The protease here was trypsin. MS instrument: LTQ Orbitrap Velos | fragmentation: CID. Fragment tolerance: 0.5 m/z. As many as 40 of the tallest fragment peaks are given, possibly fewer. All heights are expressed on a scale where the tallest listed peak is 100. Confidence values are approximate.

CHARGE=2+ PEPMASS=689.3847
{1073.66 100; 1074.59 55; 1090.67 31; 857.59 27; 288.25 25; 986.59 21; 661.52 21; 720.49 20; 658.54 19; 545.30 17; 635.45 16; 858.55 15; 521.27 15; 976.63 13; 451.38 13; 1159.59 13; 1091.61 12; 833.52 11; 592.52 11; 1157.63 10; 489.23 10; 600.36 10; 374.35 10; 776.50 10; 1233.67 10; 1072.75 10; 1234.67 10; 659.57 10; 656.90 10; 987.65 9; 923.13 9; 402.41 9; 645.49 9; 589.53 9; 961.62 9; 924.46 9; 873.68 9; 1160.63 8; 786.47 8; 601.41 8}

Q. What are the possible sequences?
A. [iTRAQ8plex]-SEAQLQEIR
Confidence: 99%

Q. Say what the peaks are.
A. y2 (288.25), b2 (521.27), y4 (545.30), b3 (592.52), y5 (658.54), y5 isotope (659.57), b4 (720.49), y6 (786.47), b5 (833.52), y7 (857.59), y7 isotope (858.55), b6 (961.62), y8 (986.59), y8 isotope (987.65), b7-17 (1073.66), b7-17 isotope (1074.59), b7 (1090.67), b7 isotope (1091.61)

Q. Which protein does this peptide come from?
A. Nucleoporin 214 (Nup214, D4ACK1, Rattus norvegicus), residues 803 to 811.

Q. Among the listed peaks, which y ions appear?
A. y2, y4, y5, y6, y7 and y8.

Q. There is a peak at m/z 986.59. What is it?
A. At m/z 986.59: y8, corresponding to the last 8 residues (EAQLQEIR), charge 1+.